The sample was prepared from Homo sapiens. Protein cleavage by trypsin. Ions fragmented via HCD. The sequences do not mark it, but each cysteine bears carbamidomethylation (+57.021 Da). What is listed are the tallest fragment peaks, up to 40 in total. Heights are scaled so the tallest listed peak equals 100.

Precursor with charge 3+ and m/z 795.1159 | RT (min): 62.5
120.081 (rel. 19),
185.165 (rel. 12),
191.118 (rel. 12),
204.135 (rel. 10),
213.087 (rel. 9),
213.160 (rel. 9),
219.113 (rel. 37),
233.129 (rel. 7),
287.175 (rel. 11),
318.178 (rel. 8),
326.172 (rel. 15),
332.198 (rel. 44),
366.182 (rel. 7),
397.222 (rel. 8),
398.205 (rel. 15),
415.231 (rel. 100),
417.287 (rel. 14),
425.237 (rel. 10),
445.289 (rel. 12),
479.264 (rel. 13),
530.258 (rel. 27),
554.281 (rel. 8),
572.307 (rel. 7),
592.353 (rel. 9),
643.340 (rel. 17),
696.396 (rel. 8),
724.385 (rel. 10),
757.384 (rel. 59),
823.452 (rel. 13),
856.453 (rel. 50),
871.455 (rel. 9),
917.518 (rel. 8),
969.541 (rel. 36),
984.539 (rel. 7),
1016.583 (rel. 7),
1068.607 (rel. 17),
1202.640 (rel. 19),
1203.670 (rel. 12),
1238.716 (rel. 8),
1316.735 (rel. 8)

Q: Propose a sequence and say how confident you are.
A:
1) FALIFPDLVEGLVLVNIDPNGK [very high, 99%]

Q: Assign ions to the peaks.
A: y4 at 415.231; y7 at 757.384; y8 at 856.453; b3 at 332.198; b2 at 219.113; y9 at 969.541; y5 at 530.258; b11 at 1202.640; F immonium at 120.081; y10 at 1068.607; y6 at 643.340; internal PDL at 326.172; y4-NH3 at 398.205; a2 at 191.118; internal LV-CO at 185.165; y2 at 204.135; internal PDLV at 425.237; internal LV at 213.160; b5 at 592.353; internal PD at 213.087; b8 at 917.518; y3 at 318.178; internal PDLVE at 554.281; y4-H2O at 397.222; y12 at 1238.716; b9 at 1016.583

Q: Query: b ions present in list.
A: b2, b3, b5, b8, b9 and b11.

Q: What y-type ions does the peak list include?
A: y2, y3, y4, y5, y6, y7, y8, y9, y10 and y12.

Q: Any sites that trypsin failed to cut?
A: Count: 0.